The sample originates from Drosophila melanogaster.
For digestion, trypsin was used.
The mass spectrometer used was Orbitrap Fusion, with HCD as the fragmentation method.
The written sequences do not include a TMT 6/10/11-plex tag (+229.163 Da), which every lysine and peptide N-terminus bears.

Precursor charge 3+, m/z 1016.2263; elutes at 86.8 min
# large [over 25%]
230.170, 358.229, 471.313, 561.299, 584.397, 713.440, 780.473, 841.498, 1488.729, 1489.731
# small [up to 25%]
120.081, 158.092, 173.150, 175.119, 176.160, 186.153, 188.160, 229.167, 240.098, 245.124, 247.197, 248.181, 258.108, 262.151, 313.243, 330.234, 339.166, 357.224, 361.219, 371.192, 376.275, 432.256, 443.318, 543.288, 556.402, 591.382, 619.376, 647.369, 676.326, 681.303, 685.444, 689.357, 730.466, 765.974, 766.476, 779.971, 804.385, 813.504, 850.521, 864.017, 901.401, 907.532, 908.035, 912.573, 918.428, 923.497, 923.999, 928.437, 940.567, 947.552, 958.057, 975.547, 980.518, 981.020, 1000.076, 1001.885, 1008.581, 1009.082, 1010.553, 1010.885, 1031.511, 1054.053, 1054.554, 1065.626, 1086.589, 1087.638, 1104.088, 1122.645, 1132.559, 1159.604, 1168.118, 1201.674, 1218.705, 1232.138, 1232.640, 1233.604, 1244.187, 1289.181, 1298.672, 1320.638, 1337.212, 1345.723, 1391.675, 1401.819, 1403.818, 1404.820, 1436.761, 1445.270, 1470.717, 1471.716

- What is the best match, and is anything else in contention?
  QLIEQVFNKPASTTLNQDEAVSR
Conf.: confident
Close rivals: none

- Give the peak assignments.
  175.119,y1 +R
262.151,y2 +S
361.219,y3 +V
432.256,y4 +A
561.299,y5 +E
676.326,y6 +D
804.385,y7 +Q
918.428,y8 +N
1031.511,y9 +L
1132.559,y10 +T
1233.604,y11 +T
1320.638,y12 +S
1391.675,y13 +A
1488.729,y14 +P
923.497,y15++ +K
980.518,y16++ +N
1054.053,y17++ +F
1232.138,y20++ +EQV
358.229,b1 +Q
471.313,b2 +L
584.397,b3 +I
713.440,b4 +E
841.498,b5 +Q
940.567,b6 +V
1087.638,b7 +F
1201.674,b8 +N
779.971,b9++ +K
864.017,b11++ +PA
907.532,b12++ +S
958.057,b13++ +T
1008.581,b14++ +T
158.092,y1-NH3
245.124,y2-NH3
543.288,y5-H2O
901.401,y8-NH3
1470.717,y14-H2O
1000.076,b14-NH3++
330.234,a1
443.318,a2
556.402,a3
685.444,a4
813.504,a5
912.573,a6
1010.553,p-NH3+++
240.098,internal EQ-H2O
258.108,internal EQ
371.192,internal IEQ
619.376,internal FNK
120.081,imm(F)
230.170,intact tag
780.473,b9++ M+1
908.035,b12++ M+1
923.999,y15++ M+1
981.020,y16++ M+1
1009.082,b14++ M+1
1010.885,p-NH3+++ M+1
1054.554,y17++ M+1
1232.640,y20++ M+1
1489.731,y14 M+1

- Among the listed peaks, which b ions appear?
  b1, b2, b3, b4, b5, b6, b7, b8, b9, b11, b12, b13 and b14.

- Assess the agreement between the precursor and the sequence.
  The calculated m/z comes out at 1016.2240, for an error of +2.3 ppm.

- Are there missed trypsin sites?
  Missed cleavages: none.